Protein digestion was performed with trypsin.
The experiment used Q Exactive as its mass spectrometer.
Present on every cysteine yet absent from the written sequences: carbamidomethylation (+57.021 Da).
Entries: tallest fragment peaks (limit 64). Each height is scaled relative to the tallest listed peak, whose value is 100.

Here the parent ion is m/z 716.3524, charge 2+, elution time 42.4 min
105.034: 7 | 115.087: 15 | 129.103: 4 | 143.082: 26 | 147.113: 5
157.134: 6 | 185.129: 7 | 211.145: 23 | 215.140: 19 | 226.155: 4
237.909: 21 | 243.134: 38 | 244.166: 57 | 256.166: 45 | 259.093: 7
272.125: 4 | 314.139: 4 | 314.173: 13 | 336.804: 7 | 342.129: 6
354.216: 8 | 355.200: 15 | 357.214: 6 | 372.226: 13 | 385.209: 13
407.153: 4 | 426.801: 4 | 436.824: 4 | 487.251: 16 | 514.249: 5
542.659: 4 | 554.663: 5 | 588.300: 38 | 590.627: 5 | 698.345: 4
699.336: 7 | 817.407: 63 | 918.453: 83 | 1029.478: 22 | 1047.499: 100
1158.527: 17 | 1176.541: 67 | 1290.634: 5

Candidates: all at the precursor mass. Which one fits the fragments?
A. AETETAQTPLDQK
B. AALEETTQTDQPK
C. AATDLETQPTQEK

Option B.

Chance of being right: 0.99
Peak assignments: 115.087 [a2] | 129.103 [y1-H2O] | 143.082 [b2] | 147.113 [y1] | 157.134 [AL-CO internal] | 185.129 [AL internal] | 215.140 [LE-CO internal] | 226.155 [y2-H2O] | 243.134 [LE internal] | 244.166 [y2] | 256.166 [b3] | 259.093 [EE internal] | 314.173 [ALE internal] | 354.216 [y3-H2O] | 355.200 [y3-NH3] | 357.214 [a4] | 372.226 [y3] | 385.209 [b4] | 487.251 [y4] | 514.249 [b5] | 588.300 [y5] | 699.336 [y6-NH3] | 817.407 [y7] | 918.453 [y8] | 1029.478 [y9-H2O] | 1047.499 [y9] | 1158.527 [y10-H2O] | 1176.541 [y10]